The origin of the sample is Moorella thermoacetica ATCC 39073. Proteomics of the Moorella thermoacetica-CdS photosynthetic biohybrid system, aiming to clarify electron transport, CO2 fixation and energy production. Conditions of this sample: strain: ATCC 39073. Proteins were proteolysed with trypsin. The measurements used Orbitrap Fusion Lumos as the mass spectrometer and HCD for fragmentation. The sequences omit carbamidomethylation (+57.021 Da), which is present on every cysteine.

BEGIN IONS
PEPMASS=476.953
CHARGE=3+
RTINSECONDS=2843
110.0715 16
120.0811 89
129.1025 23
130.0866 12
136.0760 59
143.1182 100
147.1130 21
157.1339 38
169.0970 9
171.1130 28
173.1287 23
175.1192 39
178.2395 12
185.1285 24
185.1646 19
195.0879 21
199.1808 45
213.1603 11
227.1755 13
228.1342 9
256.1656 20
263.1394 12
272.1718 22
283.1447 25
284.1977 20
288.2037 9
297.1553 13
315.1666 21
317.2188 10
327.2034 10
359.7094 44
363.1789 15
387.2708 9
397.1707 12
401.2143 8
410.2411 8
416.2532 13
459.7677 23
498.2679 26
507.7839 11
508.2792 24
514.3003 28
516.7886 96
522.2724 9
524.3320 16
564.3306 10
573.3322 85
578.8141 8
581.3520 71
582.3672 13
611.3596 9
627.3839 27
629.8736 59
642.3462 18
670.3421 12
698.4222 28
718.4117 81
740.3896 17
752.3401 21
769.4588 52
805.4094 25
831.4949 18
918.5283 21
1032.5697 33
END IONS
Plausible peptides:
1. GLLINSLHGHVLR (99%)
Mods: none | Formula: C64H109N21O16 | Monoisotopic mass: 1427.8361 Da | Explained intensity: 57% | Bond coverage: 11 of 12 | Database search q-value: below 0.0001 | Measured neutral mass: 1427.837 Da | Order taken from the database: G1-L2
Assignments: immonium H 110.0715; a2 143.1182; b2 171.1130; y1 175.1192; int. VL-CO 185.1646; int. HG 195.0879; int. LL-CO 199.1808; int. VL 213.1603; int. LL 227.1755; int. IN 228.1342; b3 284.1977; y2 288.2037; int. INS-H2O 297.1553; int. INS 315.1666; y6^2 359.7094; y3 387.2708; y7^2 416.2532; y8^2 459.7677; y9-H2O^2 507.7839; y9-NH3^2 508.2792; y9^2 516.7886; y4 524.3320; y5-NH3 564.3306; y10^2 573.3322; y5 581.3520; y11^2 629.8736; y6 718.4117; y7 831.4949; y8 918.5283; y9 1032.5697
Likely also present: ALAAIIEPR, charge 2, m/z 477.29; its peaks: b2 185.1285; b3 256.1656; y2 272.1718; b4 327.2034; y3 401.2143; y4 514.3003; y5 627.3839; y6 698.4222; y7 769.4588